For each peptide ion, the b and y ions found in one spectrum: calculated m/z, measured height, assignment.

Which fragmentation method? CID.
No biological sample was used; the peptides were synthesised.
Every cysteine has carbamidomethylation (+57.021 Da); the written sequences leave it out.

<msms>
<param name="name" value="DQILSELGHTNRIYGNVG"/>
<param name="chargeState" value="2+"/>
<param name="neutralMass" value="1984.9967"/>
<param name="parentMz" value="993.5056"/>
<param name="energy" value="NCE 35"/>
<masses>955.990 906.455 935.992 1187.592 820.923 1300.676 557.293 1130.570 892.464 682.849 1477.776 739.392 849.434 871.963 1516.750 815.421 778.421 856.441 686.336 357.177 1094.548 799.420 1429.718 622.320 1364.692 758.879 470.261 1208.591 509.235 715.363 1629.834 1640.839 594.299 346.172 497.254 497.259 1742.918 1697.861</masses>
<heights>100 52 47 42 29 21 21 20 18 16 15 15 14 13 13 12 10 10 9 9 8 7 7 6 6 6 5 4 4 4 3 3 2 2 2 2 1 1</heights>
<ion>"b17²⁺" "b16²⁺" "y17²⁺" "y11" "b14²⁺" "y12" "b5" "y10" "y8" "b12²⁺" "b13" "b13²⁺" "b15²⁺" "y16²⁺" "y14" "y15²⁺" "y7" "b8" "b6" "b3" "b10" "b7" "y13" "y6" "b12" "y14²⁺" "b4" "b11" "y5" "y13²⁺" "y15" "b14" "y11²⁺" "y4" "b9²⁺" "y9²⁺" "y16" "b15"</ion>
</msms>

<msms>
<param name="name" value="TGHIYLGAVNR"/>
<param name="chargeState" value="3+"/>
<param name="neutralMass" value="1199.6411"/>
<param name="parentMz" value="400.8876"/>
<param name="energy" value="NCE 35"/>
<masses>516.289 388.230 343.187 289.162 258.648 685.367 459.267 572.283 456.751 315.190 230.137 813.425 371.698 194.619 742.388 407.216 175.119 521.793 286.645 629.373 409.219 513.772 296.135 159.076 550.304 453.264 145.085 912.494 396.722 205.113 792.436</masses>
<heights>100 100 57 50 38 35 33 21 19 17 15 14 14 13 12 9 7 6 5 4 3 3 2 1 1 1 1 1 1 1 1</heights>
<ion>"y5" "y3" "b6²⁺" "y2" "y5²⁺" "b6" "y4" "b5" "b9²⁺" "y6²⁺" "y4²⁺" "b8" "b7²⁺" "y3²⁺" "b7" "b8²⁺" "y1" "y9²⁺" "b5²⁺" "y6" "b4" "b10²⁺" "b3" "b2" "y10²⁺" "y8²⁺" "y2²⁺" "b9" "y7²⁺" "b4²⁺" "y7"</ion>
</msms>

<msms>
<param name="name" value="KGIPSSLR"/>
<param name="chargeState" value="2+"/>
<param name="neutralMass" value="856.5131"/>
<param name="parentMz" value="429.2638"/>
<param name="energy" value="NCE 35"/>
<masses>559.320 729.425 299.208 672.404 683.409 462.267 280.164 186.124 175.119 336.706 375.235 396.261 483.293 570.325 288.203 242.150 365.216 342.208 231.637</masses>
<heights>100 49 17 7 3 3 3 2 2 2 1 1 1 1 1 1 1 1 1</heights>
<ion>"y5" "y7" "b3" "y6" "b7" "y4" "y5²⁺" "b2" "y1" "y6²⁺" "y3" "b4" "b5" "b6" "y2" "b5²⁺" "y7²⁺" "b7²⁺" "y4²⁺"</ion>
</msms>

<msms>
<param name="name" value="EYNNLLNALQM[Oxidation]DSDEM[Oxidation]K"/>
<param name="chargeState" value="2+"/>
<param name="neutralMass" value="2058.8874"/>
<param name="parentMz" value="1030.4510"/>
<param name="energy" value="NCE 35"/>
<masses>1313.535 1128.455 1015.371 887.312 1426.619 1199.492 740.277 884.398 932.447 625.250 747.367 827.377 634.283 1173.590 1045.531 538.218 861.410 1539.703 1320.625 1435.652 600.250 423.191 1637.711 1766.754 1522.684 965.930 1653.746 1767.789 770.355 521.199 1913.789 294.148 508.189 657.271 407.156 1930.852 293.113</masses>
<heights>100 57 51 49 49 49 30 19 15 14 14 14 12 10 10 10 9 8 8 7 6 6 5 3 3 3 3 3 3 2 2 2 1 1 1 1 1</heights>
<ion>"y11" "y9" "y8" "y7" "y12" "y10" "y6" "y15²⁺" "b8" "y5" "b6" "y14²⁺" "b5" "b10" "b9" "y4" "b7" "y13" "b11" "b12" "y10²⁺" "y3" "b14" "b15" "b13" "y16²⁺" "y14" "y15" "y13²⁺" "b4" "b16" "y2" "y8²⁺" "y11²⁺" "b3" "y16" "b2"</ion>
</msms>

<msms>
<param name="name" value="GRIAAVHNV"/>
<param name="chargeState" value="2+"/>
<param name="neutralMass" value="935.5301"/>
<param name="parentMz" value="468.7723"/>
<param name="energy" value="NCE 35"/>
<masses>410.233 353.211 568.357 705.415 369.188 232.129 214.130 398.251 362.211 723.415 539.294 270.150 610.331 469.288 235.148 327.214 819.458 440.262 468.257</masses>
<heights>100 93 70 51 25 15 5 4 4 3 2 2 2 1 1 1 1 1 1</heights>
<ion>"b8²⁺" "b7²⁺" "b6" "b7" "y3" "y2" "b2" "b4" "y7²⁺" "y7" "y5" "y5²⁺" "y6" "b5" "b5²⁺" "b3" "b8" "y8²⁺" "y4"</ion>
</msms>

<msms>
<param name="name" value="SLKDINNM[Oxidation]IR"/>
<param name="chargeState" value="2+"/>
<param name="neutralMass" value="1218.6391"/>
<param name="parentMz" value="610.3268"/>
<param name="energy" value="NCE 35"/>
<masses>510.269 891.435 663.324 776.408 444.245 557.329 1019.530 549.281 566.811 1045.535 435.238 671.372 329.218 288.203 201.123 785.415 932.451 175.119 523.271 466.729 446.221 393.211 332.166 336.190 1132.614 279.168</masses>
<heights>100 65 28 28 17 13 10 8 7 3 3 3 3 2 1 1 1 1 1 1 1 1 1 1 1 1</heights>
<ion>"y8²⁺" "y7" "y5" "y6" "b4" "b5" "y8" "y4" "y9²⁺" "b9" "y3" "b6" "b3" "y2" "b2" "b7" "b8" "y1" "b9²⁺" "b8²⁺" "y7²⁺" "b7²⁺" "y5²⁺" "b6²⁺" "y9" "b5²⁺"</ion>
</msms>

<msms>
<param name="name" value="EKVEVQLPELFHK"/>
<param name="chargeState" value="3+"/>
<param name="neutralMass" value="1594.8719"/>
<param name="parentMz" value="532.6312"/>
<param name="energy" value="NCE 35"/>
<masses>526.785 770.420 385.713 669.874 442.255 713.383 826.467 620.340 883.504 413.737 555.819 506.285 725.390 673.367 357.195 357.213 544.324 431.240 272.666 585.324 284.172 486.256 258.145 462.263 733.922 583.327 656.861 1052.562 1011.562 1239.673 923.520 1110.631 147.113 337.187 216.124</masses>
<heights>100 40 37 20 5 5 5 4 4 4 3 3 2 2 2 2 2 2 1 1 1 1 1 1 1 1 1 1 1 1 1 1 1 1 1</heights>
<ion>"b9²⁺" "y6" "y6²⁺" "y11²⁺" "y7²⁺" "b6" "b7" "y10²⁺" "y7" "b7²⁺" "y9²⁺" "y8²⁺" "b12²⁺" "y5" "b6²⁺" "b3" "y4" "y3" "y4²⁺" "b5" "y2" "b4" "b2" "b8²⁺" "y12²⁺" "b10²⁺" "b11²⁺" "b9" "y8" "y10" "b8" "y9" "y1" "y5²⁺" "y3²⁺"</ion>
</msms>

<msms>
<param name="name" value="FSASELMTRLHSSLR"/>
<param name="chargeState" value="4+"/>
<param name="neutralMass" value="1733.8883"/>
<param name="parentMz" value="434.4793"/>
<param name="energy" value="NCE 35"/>
<masses>500.937 529.947 477.258 235.108 550.803 485.283 607.345 715.383 405.233 288.203 462.267 671.867 367.538 375.235 599.326 635.304 356.709 300.167 393.177 522.219 512.250 200.447 712.410 637.322 231.637 175.119 323.858 306.145 454.227 290.175 766.344 1136.577 188.121 680.838 238.142 867.392 780.896 724.354 1100.599</masses>
<heights>100 47 15 10 10 5 5 4 4 3 3 3 2 1 1 1 1 1 1 1 1 1 1 1 1 1 1 1 1 1 1 1 1 1 1 1 1 1 1</heights>
<ion>"y13³⁺" "y14³⁺" "y12³⁺" "b2" "y9²⁺" "y8²⁺" "y10²⁺" "y12²⁺" "y10³⁺" "y2" "y4" "y11²⁺" "y9³⁺" "y3" "y5" "b6" "y6²⁺" "y5²⁺" "b4" "b5" "b9²⁺" "y5³⁺" "y6" "b11²⁺" "y4²⁺" "y1" "y8³⁺" "b3" "b12³⁺" "y7³⁺" "b7" "b10" "y3²⁺" "b12²⁺" "y6³⁺" "b8" "b14²⁺" "b13²⁺" "y9"</ion>
</msms>

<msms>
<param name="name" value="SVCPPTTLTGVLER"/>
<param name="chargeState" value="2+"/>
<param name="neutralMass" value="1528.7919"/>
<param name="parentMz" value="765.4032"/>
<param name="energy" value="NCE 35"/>
<masses>672.353 592.338 1183.668 347.138 674.383 1086.615 417.246 1113.561 787.467 743.339 573.336 543.811 856.423 888.515 1343.699 957.471 642.292 989.563 1355.688 516.314 1226.645 1014.492 304.162 444.191 721.887 541.244 495.285</masses>
<heights>100 57 48 9 6 5 4 3 3 3 3 2 2 2 1 1 1 1 1 1 1 1 1 1 1 1 1</heights>
<ion>"y12²⁺" "y11²⁺" "y11" "b3" "y6" "y10" "y3" "b11" "y7" "b7" "y5" "y10²⁺" "b8" "y8" "y12" "b9" "b6" "y9" "b13" "y4" "b12" "b10" "y2" "b4" "y13²⁺" "b5" "y9²⁺"</ion>
</msms>

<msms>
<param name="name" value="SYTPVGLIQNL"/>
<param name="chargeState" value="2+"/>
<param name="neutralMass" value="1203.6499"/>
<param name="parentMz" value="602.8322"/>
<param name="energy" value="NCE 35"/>
<masses>487.287 718.377 853.514 352.150 657.393 548.271 831.461 374.203 959.520 1073.563 246.145 251.103 449.203 756.461 954.562 605.293</masses>
<heights>100 80 47 26 25 24 24 15 15 8 6 5 3 2 2 1</heights>
<ion>"y4" "b7" "y8" "b3" "y6" "b5" "b8" "y3" "b9" "b10" "y2" "b2" "b4" "y7" "y9" "b6"</ion>
</msms>

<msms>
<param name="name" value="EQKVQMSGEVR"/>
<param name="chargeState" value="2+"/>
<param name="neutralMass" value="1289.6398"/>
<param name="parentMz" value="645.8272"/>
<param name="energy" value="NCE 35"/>
<masses>806.383 581.306 517.277 905.451 613.330 678.324 274.145 274.187 547.283 485.272 460.251 1033.546 1017.467 1161.604 1116.535 744.371 831.403 258.108 403.230 386.203 453.229 888.424 416.205 307.169 509.237 339.666</masses>
<heights>100 69 67 61 53 46 39 39 36 23 17 16 11 7 6 5 5 4 4 4 3 3 2 2 1 1</heights>
<ion>"y7" "y10²⁺" "y9²⁺" "y8" "b5" "y6" "y5²⁺" "y2" "y5" "b4" "y4" "y9" "b9" "y10" "b10" "b6" "b7" "b2" "y3" "b3" "y8²⁺" "b8" "b7²⁺" "b5²⁺" "b9²⁺" "y6²⁺"</ion>
</msms>

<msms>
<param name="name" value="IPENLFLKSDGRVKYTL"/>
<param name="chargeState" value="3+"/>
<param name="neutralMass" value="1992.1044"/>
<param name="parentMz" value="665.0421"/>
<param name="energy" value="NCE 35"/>
<masses>940.517 891.991 418.753 827.466 827.470 931.512 583.830 1157.620 640.372 714.382 799.457 567.314 880.988 713.906 770.448 519.783 836.499 579.314 454.230 1038.558 685.875 524.308 233.150 396.213 340.187 951.526 211.144 955.561 521.800 735.409 476.267 779.477 478.284 1166.653 390.242 1042.593 312.192 1214.642 1426.805 1279.737</masses>
<heights>100 49 42 31 31 21 19 15 15 13 13 12 8 8 8 7 6 4 4 4 4 3 3 3 3 2 2 2 2 2 2 1 1 1 1 1 1 1 1 1</heights>
<ion>"y16²⁺" "y15²⁺" "y7²⁺" "b7" "y14²⁺" "b16²⁺" "y10²⁺" "b10" "y11²⁺" "b6" "b14²⁺" "b5" "b15²⁺" "y12²⁺" "y13²⁺" "y9²⁺" "y7" "b10²⁺" "b4" "y9" "b12²⁺" "y4" "y2" "y3" "b3" "y8" "b2" "b8" "b9²⁺" "b13²⁺" "y8²⁺" "y6" "b8²⁺" "y10" "y6²⁺" "b9" "y5²⁺" "b11" "y12" "y11"</ion>
</msms>